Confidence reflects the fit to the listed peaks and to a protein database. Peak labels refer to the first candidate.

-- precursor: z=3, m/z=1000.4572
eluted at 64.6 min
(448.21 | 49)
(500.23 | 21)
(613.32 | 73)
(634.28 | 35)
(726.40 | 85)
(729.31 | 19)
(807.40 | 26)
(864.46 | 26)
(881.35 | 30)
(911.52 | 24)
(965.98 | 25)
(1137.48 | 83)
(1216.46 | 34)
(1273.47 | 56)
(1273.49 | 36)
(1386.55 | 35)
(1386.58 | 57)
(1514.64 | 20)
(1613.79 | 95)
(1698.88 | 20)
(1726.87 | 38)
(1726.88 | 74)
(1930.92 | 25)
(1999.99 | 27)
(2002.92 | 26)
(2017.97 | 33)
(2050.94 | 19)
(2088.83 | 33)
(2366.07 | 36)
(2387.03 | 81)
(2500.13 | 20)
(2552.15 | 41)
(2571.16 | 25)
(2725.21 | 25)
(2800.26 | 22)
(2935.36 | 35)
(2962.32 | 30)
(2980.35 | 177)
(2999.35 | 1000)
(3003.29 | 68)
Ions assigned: 448.21 [y4+], 634.28 [y5+], 1216.46 [y10+], 1273.49 [y11+], 1386.58 [y12+], 729.31 [y13++], 1514.64 [y14+], 881.35 [y16++], 2088.83 [y19+], 1137.48 [y21++], 2387.03 [y22+], 2500.13 [y23+], 2571.16 [y24+], 500.23 [b5+], 613.32 [b6+], 726.40 [b7+], 911.52 [b9+], 1613.79 [b16+], 807.40 [b16++], 1726.87 [b17+], 1930.92 [b19+], 965.98 [b19++], 2017.97 [b20+], 2366.07 [b23+], 2552.15 [b24+], 1698.88 [a17+], 2999.35 [precursor+]
Peptide call: AEVEAILGKPTEC(+57.02)SGALGM(+15.99)SSC(+57.02)TWGDEK
Confidence: 0.99
Matched intensity: 77% | Cleavages seen: 15 of 27

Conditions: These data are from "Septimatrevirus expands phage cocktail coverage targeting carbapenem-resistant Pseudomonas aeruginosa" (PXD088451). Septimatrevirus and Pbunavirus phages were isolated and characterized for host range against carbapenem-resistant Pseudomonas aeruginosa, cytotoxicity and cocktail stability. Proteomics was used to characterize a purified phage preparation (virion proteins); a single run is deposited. The enzyme used for digestion was trypsin. Instrument for these spectra: timsTOF HT.